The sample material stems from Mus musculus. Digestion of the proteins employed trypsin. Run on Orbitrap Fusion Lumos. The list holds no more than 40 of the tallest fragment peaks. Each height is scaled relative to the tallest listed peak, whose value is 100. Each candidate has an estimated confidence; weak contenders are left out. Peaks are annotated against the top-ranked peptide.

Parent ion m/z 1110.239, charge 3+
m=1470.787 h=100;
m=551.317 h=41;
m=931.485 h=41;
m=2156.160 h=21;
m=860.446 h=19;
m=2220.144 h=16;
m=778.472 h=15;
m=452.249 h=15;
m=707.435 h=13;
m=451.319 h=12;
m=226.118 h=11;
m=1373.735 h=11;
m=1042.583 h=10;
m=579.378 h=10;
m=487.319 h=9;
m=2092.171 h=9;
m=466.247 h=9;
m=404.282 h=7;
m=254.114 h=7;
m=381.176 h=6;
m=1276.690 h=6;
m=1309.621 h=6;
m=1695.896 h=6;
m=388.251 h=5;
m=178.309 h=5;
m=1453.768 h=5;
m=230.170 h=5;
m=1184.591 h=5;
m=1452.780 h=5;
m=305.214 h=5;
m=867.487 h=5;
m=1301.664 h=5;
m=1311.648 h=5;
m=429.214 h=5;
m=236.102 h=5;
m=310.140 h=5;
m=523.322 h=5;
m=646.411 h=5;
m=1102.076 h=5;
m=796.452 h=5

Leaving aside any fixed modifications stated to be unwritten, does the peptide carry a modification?
Yes, namely a TMTpro tag on the N-terminus, oxidation on M1 and a TMTpro tag on K26.

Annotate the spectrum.
451.319 [y(1)+], 579.378 [y(2)+], 707.435 [y(3)+], 778.472 [y(4)+], 1042.583 [y(6)+], 1276.690 [y(8)+], 1373.735 [y(9)+], 1470.787 [y(10)+], 1695.896 [y(12)+], 452.249 [b(1)+], 551.317 [b(2)+], 860.446 [b(5)+], 931.485 [b(6)+], 1301.664 [b(10)+], 1452.780 [y(10)-H2O+], 1453.768 [y(10)-NH3+], 487.319 [b(2)-CH4SO+], 796.452 [b(5)-CH4SO+], 867.487 [b(6)-CH4SO+], 1184.591 [b(9)-H2O+], 523.322 [a(2)+], 226.118 [internal PQ], 310.140 [internal PPD], 381.176 [internal PPDA], 429.214 [internal PPSF], 305.214 [intact tag]

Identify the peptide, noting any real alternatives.
[+304.2071]-M[+15.9949]VPPDAPSSVSTGSPQPPSFTYAQQK[+304.2071]
Probability correct: 0.99
Alternative assignments: n/a

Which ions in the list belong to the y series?
y1, y2, y3, y4, y6, y8, y9, y10 and y12.

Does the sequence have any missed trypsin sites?
No.